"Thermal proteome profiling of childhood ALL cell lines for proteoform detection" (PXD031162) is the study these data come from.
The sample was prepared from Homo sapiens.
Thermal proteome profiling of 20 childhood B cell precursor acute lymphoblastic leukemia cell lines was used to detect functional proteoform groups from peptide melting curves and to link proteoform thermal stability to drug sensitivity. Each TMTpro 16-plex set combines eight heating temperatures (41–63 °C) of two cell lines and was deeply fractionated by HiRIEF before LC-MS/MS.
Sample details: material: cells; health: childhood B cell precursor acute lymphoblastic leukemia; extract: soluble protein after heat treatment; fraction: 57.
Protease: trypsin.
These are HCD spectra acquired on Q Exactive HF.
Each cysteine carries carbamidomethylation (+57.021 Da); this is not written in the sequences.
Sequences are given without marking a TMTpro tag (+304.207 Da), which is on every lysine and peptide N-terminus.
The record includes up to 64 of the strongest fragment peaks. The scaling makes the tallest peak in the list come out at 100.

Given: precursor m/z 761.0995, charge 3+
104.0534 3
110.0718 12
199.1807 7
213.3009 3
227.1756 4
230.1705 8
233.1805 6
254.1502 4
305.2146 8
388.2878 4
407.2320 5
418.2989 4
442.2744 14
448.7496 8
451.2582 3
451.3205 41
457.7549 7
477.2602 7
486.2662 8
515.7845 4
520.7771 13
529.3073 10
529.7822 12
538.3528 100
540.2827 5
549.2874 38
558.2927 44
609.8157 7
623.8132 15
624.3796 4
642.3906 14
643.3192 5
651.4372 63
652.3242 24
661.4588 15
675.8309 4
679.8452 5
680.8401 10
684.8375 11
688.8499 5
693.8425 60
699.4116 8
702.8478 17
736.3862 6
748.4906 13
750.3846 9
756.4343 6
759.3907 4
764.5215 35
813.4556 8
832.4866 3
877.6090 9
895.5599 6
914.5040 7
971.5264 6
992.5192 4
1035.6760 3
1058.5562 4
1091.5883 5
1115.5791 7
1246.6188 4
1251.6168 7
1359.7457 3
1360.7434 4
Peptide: HSLGGGTGSGMGTLLISK, tentative, 50%; else HSLGGGTGSGMGTLLLSK, tentative, 50%
Neutral mass: 2280.277 Da
Peak labels, assuming the first: imm. M = 104.0534, imm. H = 110.0718, internal LL-CO = 199.1807, internal LL = 227.1756, cleaved tag = 305.2146, b6^2 = 407.2320, b1 = 442.2744, b7-H2O^2 = 448.7496, y1 = 451.3205, b7^2 = 457.7549, b8-H2O^2 = 477.2602, b8^2 = 486.2662, b9-H2O^2 = 520.7771, b2 = 529.3073, b9^2 = 529.7822, y2 = 538.3528, b10-H2O^2 = 549.2874, b10^2 = 558.2927, b11^2 = 623.8132, b3-H2O = 624.3796, b3 = 642.3906, b12-H2O^2 = 643.3192, y3 = 651.4372, b12^2 = 652.3242, b13-H2O^2 = 693.8425, b4 = 699.4116, b13^2 = 702.8478, b14-H2O^2 = 750.3846, b5 = 756.4343, b14^2 = 759.3907, y4 = 764.5215, b6 = 813.4556, y5 = 877.6090, b7 = 914.5040, b8 = 971.5264, y7 = 1035.6760, b9 = 1058.5562, b10 = 1115.5791, b11 = 1246.6188